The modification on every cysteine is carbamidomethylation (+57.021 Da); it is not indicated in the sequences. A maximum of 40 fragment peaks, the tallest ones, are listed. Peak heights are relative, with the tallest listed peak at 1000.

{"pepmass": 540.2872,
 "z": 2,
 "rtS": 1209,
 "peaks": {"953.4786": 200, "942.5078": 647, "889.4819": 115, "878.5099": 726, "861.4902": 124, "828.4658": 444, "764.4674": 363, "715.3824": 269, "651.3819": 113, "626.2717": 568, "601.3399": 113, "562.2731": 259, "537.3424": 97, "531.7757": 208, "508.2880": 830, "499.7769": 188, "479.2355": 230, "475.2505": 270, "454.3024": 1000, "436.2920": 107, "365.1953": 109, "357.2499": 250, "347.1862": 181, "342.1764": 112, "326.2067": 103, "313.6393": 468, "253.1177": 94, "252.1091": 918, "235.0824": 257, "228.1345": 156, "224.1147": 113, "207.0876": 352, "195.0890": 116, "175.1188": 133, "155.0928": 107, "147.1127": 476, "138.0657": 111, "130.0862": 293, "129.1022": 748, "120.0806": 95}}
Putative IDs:
* HNLNM(ox)PPLK [0.99]
Modified residues: oxidation on M5
Chemical formula: C47H78N14O13S
Precursor error: +0.5 ppm
Share of listed intensity explained: 83%
Bond coverage: 7 of 8
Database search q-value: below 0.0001
Residues the ladder does not order: P7-L8
Ions assigned: y1 (147.11), y3 (357.25), y4 (454.30), y5 (601.34), y6 (715.38), y7 (828.47), y8 (942.51), b2 (252.11), b3 (365.20), b4 (479.24), b5 (626.27), b5^2+ (313.64), y1-H2O (129.10), y1-NH3 (130.09), y4-H2O (436.29), y5-CH4SO (537.34), y6-CH4SO (651.38), y7-CH4SO (764.47), y8-CH4SO (878.51), b2-NH3 (235.08), b3-H2O (347.19), b5-CH4SO (562.27), a2 (224.11), prec-CH4SO^2+ (508.29), prec-NH3^2+ (531.78), internal NL (228.13), internal NLN (342.18)

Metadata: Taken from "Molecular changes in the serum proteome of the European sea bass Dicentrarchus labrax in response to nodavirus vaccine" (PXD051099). Derived from Dicentrarchus labrax. Sample conditions: material: blood serum. Protein digestion was performed with trypsin. Instrument of acquisition: Orbitrap Exploris 480.